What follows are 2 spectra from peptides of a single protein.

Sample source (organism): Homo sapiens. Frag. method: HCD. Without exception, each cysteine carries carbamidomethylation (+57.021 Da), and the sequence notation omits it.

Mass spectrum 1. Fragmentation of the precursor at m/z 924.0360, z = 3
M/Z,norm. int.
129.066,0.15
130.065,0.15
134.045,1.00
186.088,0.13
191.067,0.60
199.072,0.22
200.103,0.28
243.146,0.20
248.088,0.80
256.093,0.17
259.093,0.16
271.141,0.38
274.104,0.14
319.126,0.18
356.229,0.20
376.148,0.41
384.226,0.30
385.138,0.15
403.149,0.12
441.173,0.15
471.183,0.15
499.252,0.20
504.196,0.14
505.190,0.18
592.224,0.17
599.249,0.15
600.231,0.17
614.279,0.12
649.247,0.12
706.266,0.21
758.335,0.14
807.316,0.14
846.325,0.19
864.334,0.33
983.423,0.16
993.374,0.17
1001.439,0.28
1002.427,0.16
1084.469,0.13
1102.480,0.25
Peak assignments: 129.066 b2+; 134.045 y1+; 186.088 internal GAG; 191.067 y2+; 200.103 b3+; 243.146 a4+; 248.088 y3+; 256.093 internal GSE-H2O; 259.093 internal EE; 271.141 b4+; 274.104 internal GSE; 319.126 y4+; 356.229 a5+; 376.148 y5+; 384.226 b5+; 403.149 internal GSEE; 499.252 b6+; 505.190 y6+; 592.224 y7+; 614.279 b7+; 649.247 y8+; 706.266 y9+; 758.335 b9+; 807.316 y10+; 846.325 y11-H2O+; 864.334 y11+; 983.423 b11-H2O+; 993.374 y12+; 1001.439 b11+; 1084.469 b12-H2O+; 1102.480 b12+
Suggested sequence: AGAALDDGSGWTGSEEGSEEGTGGSEGAGGD - 0.99

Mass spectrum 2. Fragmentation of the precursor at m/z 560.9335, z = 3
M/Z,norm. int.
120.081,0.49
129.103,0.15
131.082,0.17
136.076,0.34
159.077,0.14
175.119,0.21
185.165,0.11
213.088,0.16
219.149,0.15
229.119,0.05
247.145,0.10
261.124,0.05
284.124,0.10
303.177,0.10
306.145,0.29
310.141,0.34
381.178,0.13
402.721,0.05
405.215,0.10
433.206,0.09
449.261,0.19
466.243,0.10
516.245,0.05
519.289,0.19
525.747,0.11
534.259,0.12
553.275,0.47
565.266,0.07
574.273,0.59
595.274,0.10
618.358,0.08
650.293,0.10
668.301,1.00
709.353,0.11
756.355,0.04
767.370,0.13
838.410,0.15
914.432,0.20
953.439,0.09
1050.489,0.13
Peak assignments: 120.081 imm(F); 131.082 a2+; 136.076 imm(Y); 159.077 b2+; 175.119 y1+; 213.088 internal PD; 219.149 internal FV-CO; 229.119 internal VE; 247.145 internal FV; 284.124 internal PDA; 303.177 y2+; 306.145 b3+; 310.141 internal PPD; 381.178 internal PPDA; 405.215 b4+; 466.243 y3+; 516.245 b5-H2O+; 525.747 y9++; 534.259 b5+; 553.275 y4+; 565.266 y10-H2O++; 574.273 y10++; 595.274 internal PPDAVD; 650.293 y5-H2O+; 668.301 y5+; 767.370 y6+; 838.410 y7+; 914.432 b9+; 953.439 y8+; 1050.489 y9+
Suggested sequence: SAFVEPPDAVDSYQR - 0.99

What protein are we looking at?
Transcriptional enhancer factor TEF-4 (TEAD2, Q15562).

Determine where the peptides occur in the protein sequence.
AGAALDDGSGWTGSEEGSEEGTGGSEGAGGD (6-36), SAFVEPPDAVDSYQR (234-248).

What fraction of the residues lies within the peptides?
That is 46 of 447 residues, so 10%.